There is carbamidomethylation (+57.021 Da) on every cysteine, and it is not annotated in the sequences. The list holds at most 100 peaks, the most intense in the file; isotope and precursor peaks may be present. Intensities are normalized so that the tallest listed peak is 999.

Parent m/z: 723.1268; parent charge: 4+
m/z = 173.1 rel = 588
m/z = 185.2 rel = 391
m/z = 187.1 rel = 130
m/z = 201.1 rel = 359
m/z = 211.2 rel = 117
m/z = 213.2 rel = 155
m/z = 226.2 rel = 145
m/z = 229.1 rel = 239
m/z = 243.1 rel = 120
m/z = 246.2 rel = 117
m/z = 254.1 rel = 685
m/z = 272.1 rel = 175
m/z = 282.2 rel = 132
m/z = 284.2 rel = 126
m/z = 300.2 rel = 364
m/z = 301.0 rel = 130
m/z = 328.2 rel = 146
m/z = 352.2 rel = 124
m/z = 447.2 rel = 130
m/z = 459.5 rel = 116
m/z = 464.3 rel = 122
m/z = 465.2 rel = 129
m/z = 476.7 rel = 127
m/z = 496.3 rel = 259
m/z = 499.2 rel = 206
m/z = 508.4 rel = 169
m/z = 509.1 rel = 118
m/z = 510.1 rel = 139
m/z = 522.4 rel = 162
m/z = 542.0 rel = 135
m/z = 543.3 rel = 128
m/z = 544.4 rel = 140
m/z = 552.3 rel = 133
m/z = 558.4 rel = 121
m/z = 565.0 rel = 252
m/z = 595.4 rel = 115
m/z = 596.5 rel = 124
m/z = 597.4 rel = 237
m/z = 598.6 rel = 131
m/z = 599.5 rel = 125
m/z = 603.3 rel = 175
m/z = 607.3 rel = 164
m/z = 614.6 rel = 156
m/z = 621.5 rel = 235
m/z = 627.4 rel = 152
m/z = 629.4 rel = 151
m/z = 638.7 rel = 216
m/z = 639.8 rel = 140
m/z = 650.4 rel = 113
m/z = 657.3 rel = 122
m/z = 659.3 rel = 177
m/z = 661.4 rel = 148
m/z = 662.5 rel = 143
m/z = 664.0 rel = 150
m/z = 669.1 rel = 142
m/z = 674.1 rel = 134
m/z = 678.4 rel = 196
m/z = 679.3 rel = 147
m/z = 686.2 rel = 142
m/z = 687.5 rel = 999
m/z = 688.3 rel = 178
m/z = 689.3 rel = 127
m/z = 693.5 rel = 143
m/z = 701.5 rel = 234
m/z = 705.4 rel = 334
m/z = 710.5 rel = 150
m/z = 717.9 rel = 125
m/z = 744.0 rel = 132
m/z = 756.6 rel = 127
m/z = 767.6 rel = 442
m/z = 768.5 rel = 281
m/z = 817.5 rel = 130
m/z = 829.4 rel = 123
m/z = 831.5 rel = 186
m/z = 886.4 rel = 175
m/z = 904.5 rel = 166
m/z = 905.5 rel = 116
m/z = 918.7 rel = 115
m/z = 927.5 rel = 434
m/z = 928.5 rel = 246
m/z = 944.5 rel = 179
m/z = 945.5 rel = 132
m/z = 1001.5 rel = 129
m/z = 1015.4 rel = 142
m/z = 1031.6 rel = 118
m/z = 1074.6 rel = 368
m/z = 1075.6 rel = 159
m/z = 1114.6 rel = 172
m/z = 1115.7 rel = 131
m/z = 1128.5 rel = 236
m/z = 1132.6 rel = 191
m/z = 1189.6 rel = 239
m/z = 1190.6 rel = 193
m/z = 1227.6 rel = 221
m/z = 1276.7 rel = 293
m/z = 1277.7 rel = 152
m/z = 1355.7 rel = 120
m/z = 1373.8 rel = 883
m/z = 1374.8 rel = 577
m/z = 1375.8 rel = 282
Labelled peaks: 246.2 is y2 +VK, 496.3 is y4 +HL, 597.4 is y5 +T, 710.5 is y6 +L, 767.6 is y7 +G, 927.5 is y8 +C, 1074.6 is y9 +F, 1189.6 is y10 +D, 1276.7 is y11 +S, 1373.8 is y12 +P, 687.5 is y12 2+, 744.0 is y13 2+ +L, 173.1 is b2 +AT, 272.1 is b3 +V, 1355.7 is y12-H2O, 254.1 is b3-H2O, 595.4 is b6-H2O or y10 2+, 693.5 is b13-H2O 2+ or y6-NH3, 768.5 is y7 13C, 928.5 is y8 13C, 1075.6 is y9 13C, 1190.6 is y10 13C, 1277.7 is y11 13C, 1374.8 is y12 13C
Peptide: ATVLDLSCNKLSTLPSDFCGLTHLVK
Conf.: 0.99
Modified residues: only the fixed ones
Formula: C126H209N33O40S2
Monoisotopic mass: 2888.4776 Da
Matched intensity: 39%
Organism: Mus musculus
Precursor neutral mass: 2888.478 Da

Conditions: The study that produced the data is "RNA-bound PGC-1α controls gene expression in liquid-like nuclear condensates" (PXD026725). organism=Mus musculus. C2C12 myotube nuclear extracts incubated with His-tagged PGC-1α CTD (or no bait), RNase A or RNasin pretreatment; His pull-down, TCA precipitation, trypsin digest, C18 cleanup; nanoLC-MS/MS DDA on Orbitrap Fusion Lumos; Progenesis export. Cleavage enzyme: trypsin. Fragment m/z values are accurate only to about 0.5.